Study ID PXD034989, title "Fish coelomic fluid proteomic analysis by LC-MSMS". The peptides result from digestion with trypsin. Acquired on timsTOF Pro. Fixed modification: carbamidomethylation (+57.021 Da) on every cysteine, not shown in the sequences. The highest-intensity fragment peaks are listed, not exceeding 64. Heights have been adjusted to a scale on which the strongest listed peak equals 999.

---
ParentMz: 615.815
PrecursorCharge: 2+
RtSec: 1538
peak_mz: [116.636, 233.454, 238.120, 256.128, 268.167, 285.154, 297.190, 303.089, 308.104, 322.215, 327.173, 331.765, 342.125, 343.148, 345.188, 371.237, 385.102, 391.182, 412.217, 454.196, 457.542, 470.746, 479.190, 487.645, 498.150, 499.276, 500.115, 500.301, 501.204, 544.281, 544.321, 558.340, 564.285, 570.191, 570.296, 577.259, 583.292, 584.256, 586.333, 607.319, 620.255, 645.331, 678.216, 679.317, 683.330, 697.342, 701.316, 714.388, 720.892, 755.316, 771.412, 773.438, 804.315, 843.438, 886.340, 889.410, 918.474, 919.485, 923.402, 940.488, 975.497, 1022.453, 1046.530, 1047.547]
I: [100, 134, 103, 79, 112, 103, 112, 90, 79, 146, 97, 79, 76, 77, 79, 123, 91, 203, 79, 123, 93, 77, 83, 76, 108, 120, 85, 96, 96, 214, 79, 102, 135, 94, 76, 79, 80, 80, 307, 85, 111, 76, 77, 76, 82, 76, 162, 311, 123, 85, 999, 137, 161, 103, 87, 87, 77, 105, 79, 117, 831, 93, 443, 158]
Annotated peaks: 238.120 -> b3-H2O, 256.128 -> b3, 371.237 -> y3, 412.217 -> internal QSPV, 586.333 -> y5, 714.388 -> y6, 771.412 -> y7, 918.474 -> y8, 975.497 -> y9, 1046.530 -> y10
Candidate: SPAGFGQQSPVR 99%
Mods: none; Monoisotopic mass: 1229.6153 Da; Matched intensity: 38%; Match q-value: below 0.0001; Source protein: Hornerin isoform X1 (LOC113068310, A0A6P6MJ87); Location: 671-682; Order taken from the database: S1-P2, Q8-S9, P10-R12